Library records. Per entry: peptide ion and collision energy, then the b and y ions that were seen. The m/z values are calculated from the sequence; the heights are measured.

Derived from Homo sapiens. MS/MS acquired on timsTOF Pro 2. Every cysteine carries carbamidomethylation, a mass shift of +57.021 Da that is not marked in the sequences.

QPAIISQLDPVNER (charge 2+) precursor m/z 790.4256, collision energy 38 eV
297.156: 30 [b3]
304.162: 284 [y2]
410.240: 155 [b4]
418.204: 161 [y3]
517.273: 63 [y4]
523.324: 75 [b5]
610.356: 155 [b6]
614.326: 999 [y5]
729.353: 251 [y6]
738.414: 93 [b7]
842.437: 165 [y7]
851.499: 176 [b8]
966.525: 69 [b9]
970.495: 132 [y8]
1057.527: 242 [y9]
1170.611: 347 [y10]
1283.695: 182 [y11]
1354.733: 30 [y12]

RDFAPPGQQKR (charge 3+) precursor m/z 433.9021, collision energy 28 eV
245.624: 50 [b4^2]
272.135: 101 [b2]
294.150: 74 [b5^2]
303.214: 27 [y2]
308.680: 40 [y5^2]
357.206: 112 [y6^2]
405.733: 52 [y7^2]
419.204: 300 [b3]
431.272: 115 [y3]
490.241: 999 [b4]
559.331: 69 [y4]
587.294: 57 [b5]
616.353: 265 [y5]
713.405: 452 [y6]
741.368: 50 [b7]
810.458: 72 [y7]
869.426: 32 [b8]

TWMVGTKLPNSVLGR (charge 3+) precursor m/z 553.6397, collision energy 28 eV
288.134: 262 [b2]
345.224: 396 [y3]
371.714: 270 [y7^2]
419.175: 198 [b3]
444.293: 79 [y4]
492.303: 412 [y9^2]
518.243: 262 [b4]
531.325: 166 [y5]
571.338: 793 [y11^2]
620.872: 928 [y12^2]
645.368: 396 [y6]
676.312: 404 [b6]
686.392: 333 [y13^2]
742.421: 999 [y7]
855.505: 547 [y8]
983.600: 270 [y9]
1141.669: 309 [y11]
1371.778: 79 [y13]

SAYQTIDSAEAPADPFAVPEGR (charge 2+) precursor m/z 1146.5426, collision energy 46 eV
450.198: 208 [b4]
458.236: 999 [y4]
551.246: 80 [b5]
557.304: 232 [y5]
628.341: 512 [y6]
664.330: 216 [b6]
775.410: 320 [y7]
779.357: 408 [b7]
872.462: 328 [y8]
937.426: 168 [b9]
987.489: 336 [y9]
1058.526: 280 [y10]
1066.469: 80 [b10]
1137.506: 216 [b11]
1155.579: 727 [y11]
1226.616: 352 [y12]
1305.596: 88 [b13]
1355.659: 488 [y13]
1420.623: 240 [b14]
1426.696: 80 [y14]
1513.728: 104 [y15]

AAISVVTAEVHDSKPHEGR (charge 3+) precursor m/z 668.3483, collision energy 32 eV
256.166: 370 [b3]
498.242: 377 [y4]
531.757: 503 [y9^2]
595.295: 621 [y5]
597.312: 192 [b12^2]
645.813: 81 [y11^2]
681.331: 355 [y12^2]
723.390: 237 [y6]
731.855: 89 [y13^2]
781.390: 762 [y14^2]
810.422: 340 [y7]
830.924: 281 [y15^2]
874.440: 999 [y16^2]
925.449: 274 [y8]
1062.508: 74 [y9]
1462.703: 74 [y13]

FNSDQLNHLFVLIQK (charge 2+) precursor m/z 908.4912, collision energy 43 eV
388.255: 642 [y3]
501.340: 476 [y4]
1069.506: 999 [b9]
1111.662: 119 [y9]
1315.643: 250 [b11]
1428.727: 428 [b12]

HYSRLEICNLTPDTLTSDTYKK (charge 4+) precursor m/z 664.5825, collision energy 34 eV
301.130: 126 [b2]
329.177: 466 [b5^2]
371.193: 359 [y6^2]
393.698: 223 [b6^2]
438.271: 320 [y3]
530.256: 941 [b8^2]
539.319: 727 [y4]
544.263: 107 [b4]
586.296: 291 [y10^2]
587.277: 999 [b9^2]
634.822: 271 [y11^2]
643.819: 592 [b10^2]
654.346: 330 [y5]
685.346: 417 [y12^2]
694.343: 466 [b11^2]
741.378: 475 [y6]
786.389: 126 [b6]
842.425: 466 [y7]
899.473: 126 [b7]
955.509: 97 [y8]
1056.530: 252 [y18^2]
1056.557: 252 [y9]
1059.504: 562 [b8]
1109.526: 262 [b19^2]
1171.584: 97 [y10]
1173.547: 271 [b9]
1268.637: 456 [y11]
1387.679: 116 [b11]

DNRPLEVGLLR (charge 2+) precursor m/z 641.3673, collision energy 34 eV
288.203: 338 [y2]
386.178: 707 [b3]
458.309: 768 [y4]
557.377: 553 [y5]
596.315: 999 [b5]
686.420: 983 [y6]
725.358: 415 [b6]
799.504: 415 [y7]
881.448: 323 [b8]
896.556: 692 [y8]
994.532: 553 [b9]
1107.616: 184 [b10]

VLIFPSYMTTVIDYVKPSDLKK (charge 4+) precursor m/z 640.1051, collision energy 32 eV
326.244: 362 [b3]
388.292: 565 [y3]
473.312: 319 [b4]
539.319: 391 [y9^2]
570.365: 159 [b5]
596.832: 608 [y10^2]
653.374: 999 [y11^2]
687.404: 637 [y6]
702.909: 883 [y12^2]
815.499: 796 [y7]
869.476: 376 [y15^2]
951.501: 304 [b8]
1077.630: 159 [y9]
1192.657: 159 [y10]
1305.741: 304 [y11]

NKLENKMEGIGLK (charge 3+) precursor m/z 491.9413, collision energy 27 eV
243.145: 337 [b2]
260.197: 285 [y2]
317.218: 739 [y3]
356.229: 636 [b3]
430.302: 818 [y4]
485.272: 298 [b4]
487.324: 700 [y5]
495.276: 597 [y9^2]
559.797: 999 [y10^2]
599.315: 571 [b5]
607.814: 454 [b11^2]
616.339: 973 [y11^2]
616.366: 298 [y6]
680.387: 597 [y12^2]
727.410: 272 [b6]
747.407: 739 [y7]
875.502: 350 [y8]
1214.620: 156 [b11]
1231.672: 130 [y11]

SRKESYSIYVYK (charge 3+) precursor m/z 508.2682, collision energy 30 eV
244.140: 90 [b2]
251.143: 85 [b4^2]
294.659: 101 [b5^2]
310.176: 999 [y2]
343.200: 55 [y5^2]
372.235: 210 [b3]
376.190: 104 [b6^2]
386.716: 145 [y6^2]
409.245: 124 [y3]
419.706: 122 [b7^2]
468.247: 88 [y7^2]
476.248: 228 [b8^2]
501.278: 255 [b4]
557.780: 81 [b9^2]
572.308: 400 [y4]
588.310: 254 [b5]
607.314: 153 [b10^2]
685.392: 137 [y5]
751.373: 47 [b6]
772.424: 322 [y6]
838.405: 184 [b7]
935.487: 72 [y7]
951.489: 116 [b8]
1114.553: 189 [b9]
1213.621: 49 [b10]

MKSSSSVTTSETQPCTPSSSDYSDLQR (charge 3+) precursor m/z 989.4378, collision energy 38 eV
303.178: 382 [y2]
416.262: 211 [y3]
521.239: 312 [b5]
531.289: 328 [y4]
613.782: 195 [b12^2]
618.321: 219 [y5]
627.784: 421 [y11^2]
677.811: 453 [b13^2]
707.339: 195 [b7]
806.353: 156 [b15^2]
806.849: 999 [y14^2]
856.877: 172 [b16^2]
870.878: 367 [y15^2]
909.435: 78 [b9]
921.402: 86 [y16^2]
983.443: 94 [y8]
985.923: 281 [y17^2]
996.467: 211 [b10]
1070.475: 78 [y9]
1079.963: 273 [y19^2]
1125.509: 351 [b11]
1130.487: 180 [y20^2]
1226.557: 180 [b12]
1254.560: 343 [y11]
1354.615: 320 [b13]
1355.607: 367 [y12]
1396.597: 328 [b26^2]
1515.638: 219 [y13]
1612.691: 312 [y14]

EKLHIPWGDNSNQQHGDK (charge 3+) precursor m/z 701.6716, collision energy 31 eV
258.145: 427 [b2]
319.161: 135 [y3]
371.229: 104 [b3]
456.220: 281 [y4]
457.210: 270 [y8^2]
508.288: 375 [b4]
514.231: 219 [y9^2]
538.780: 219 [b9^2]
571.745: 656 [y10^2]
584.279: 270 [y5]
595.801: 520 [b10^2]
600.255: 437 [y11^2]
621.372: 708 [b5]
639.317: 895 [b11^2]
693.295: 427 [y12^2]
696.339: 999 [b12^2]
712.337: 260 [y6]
718.425: 614 [b6]
741.821: 541 [y13^2]
760.368: 291 [b13^2]
798.363: 219 [y14^2]
826.380: 239 [y7]
866.893: 510 [y15^2]
904.504: 520 [b7]
913.412: 375 [y8]
923.435: 468 [y16^2]
1027.455: 520 [y9]
1190.595: 114 [b10]
1199.504: 749 [y11]
1482.636: 552 [y13]